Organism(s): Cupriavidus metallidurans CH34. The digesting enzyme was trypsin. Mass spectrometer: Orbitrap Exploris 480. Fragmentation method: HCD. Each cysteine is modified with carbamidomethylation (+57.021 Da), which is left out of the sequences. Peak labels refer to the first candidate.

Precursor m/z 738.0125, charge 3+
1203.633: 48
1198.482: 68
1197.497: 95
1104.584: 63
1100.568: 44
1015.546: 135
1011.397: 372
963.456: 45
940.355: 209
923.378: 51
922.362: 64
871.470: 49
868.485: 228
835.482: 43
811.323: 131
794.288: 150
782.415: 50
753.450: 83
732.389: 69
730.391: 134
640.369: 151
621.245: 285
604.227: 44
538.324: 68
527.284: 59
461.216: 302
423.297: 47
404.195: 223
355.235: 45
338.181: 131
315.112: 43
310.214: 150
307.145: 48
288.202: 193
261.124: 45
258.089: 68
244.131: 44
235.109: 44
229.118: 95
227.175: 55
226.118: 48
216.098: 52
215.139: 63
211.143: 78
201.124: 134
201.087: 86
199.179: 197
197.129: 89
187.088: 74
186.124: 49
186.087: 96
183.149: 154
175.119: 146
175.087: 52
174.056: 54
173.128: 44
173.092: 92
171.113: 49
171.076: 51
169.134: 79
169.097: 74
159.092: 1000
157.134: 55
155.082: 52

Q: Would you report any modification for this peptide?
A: Yes, the peptide has oxidation to kynurenine on W13.

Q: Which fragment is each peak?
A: 307.15 y2 +CK, 404.20 y3 +P, 461.22 y4 +G, 621.25 y5 +C, 811.32 y6 +W[+3.9949], 940.36 y7 +E, 1011.40 y8 +A, 1197.50 y9 +W, 527.28 b5, 640.37 b6 +L, 753.45 b7 +L, 868.49 b8 +D, 1015.55 b9 +F, 604.23 y5-NH3, 794.29 y6-NH3, 922.36 y7-H2O, 155.08 int. GP, 169.13 int. PV-CO, 173.09 int. AE-CO, 197.13 int. PV, 199.18 int. LL-CO, 201.09 int. AE, 201.12 int. LD-CO, 227.18 int. LL, 229.12 int. LD, 244.13 int. DK, 258.09 int. PC, 310.21 int. PVL, 315.11 int. CGP, 423.30 int. PVLL, 538.32 int. PVLLD, 159.09 imm. W

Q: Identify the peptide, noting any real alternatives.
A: SDKPVLLDFWAEW[+3.9949]CGPCK - 0.90